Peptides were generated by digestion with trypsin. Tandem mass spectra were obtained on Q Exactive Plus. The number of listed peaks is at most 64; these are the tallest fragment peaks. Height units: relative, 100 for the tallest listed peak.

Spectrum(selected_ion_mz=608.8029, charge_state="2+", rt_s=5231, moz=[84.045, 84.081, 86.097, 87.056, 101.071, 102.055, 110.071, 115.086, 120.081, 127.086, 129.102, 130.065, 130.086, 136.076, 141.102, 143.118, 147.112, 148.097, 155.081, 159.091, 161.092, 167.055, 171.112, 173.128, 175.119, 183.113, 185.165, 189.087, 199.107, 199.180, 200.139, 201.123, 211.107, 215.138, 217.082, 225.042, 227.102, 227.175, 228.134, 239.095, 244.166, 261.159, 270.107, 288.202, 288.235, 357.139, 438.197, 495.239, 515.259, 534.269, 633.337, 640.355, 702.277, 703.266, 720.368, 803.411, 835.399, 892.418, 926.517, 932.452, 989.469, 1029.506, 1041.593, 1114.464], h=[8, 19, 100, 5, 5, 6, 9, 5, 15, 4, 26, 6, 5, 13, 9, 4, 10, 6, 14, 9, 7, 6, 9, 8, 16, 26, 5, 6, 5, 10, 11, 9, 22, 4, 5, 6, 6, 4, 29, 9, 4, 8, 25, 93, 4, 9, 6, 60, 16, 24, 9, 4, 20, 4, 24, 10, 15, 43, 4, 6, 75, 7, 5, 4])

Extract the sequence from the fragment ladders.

The precursor's neutral mass is 1215.591 Da, given m/z 608.8029 and charge 2+.

With water plus a proton (19.018) as the starting point, the y ladder from the C-terminus reads:
y1 175.119: +156.101 = R
y2 288.202: +113.083 = L/I
y4 534.269: +246.067 = tentatively D + M, order unknown
y5 633.337: +99.068 = V
y6 720.368: +87.031 = S
y7 835.399: +115.031 = D
y8 892.418: +57.019 = G
y9 989.469: +97.051 = P
From the final y ion to the whole peptide (MH+): 227.13 = tentatively A + R, or L/I + N, or Q + V, order unknown

What the steps support is {227.13}PGDSV{246.067}LR; they leave the rest open. Each L may be isoleucine.

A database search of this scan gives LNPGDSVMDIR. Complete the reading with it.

Gap 227.13 -> LN (227.127)
Gap 246.067 -> MD (246.067)
Calculated mass 1215.592 Da; observed 1215.591 Da.

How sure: 99%
Labelled peaks: y1 (175.12) | y2 (288.20) | y4 (534.27) | y5 (633.34) | y6 (720.37) | y7 (835.40) | y8 (892.42) | y9 (989.47) | y9²⁺ (495.24) | b2 (228.13) | y8-NH3²⁺ (438.20) | b2-NH3 (211.11) | a2 (200.14) | int(PG-CO) (127.09) | int(PG) (155.08) | int(PGD) (270.11) | int(PGDS) (357.14) | imm(L/I) (86.10) | imm(N) (87.06)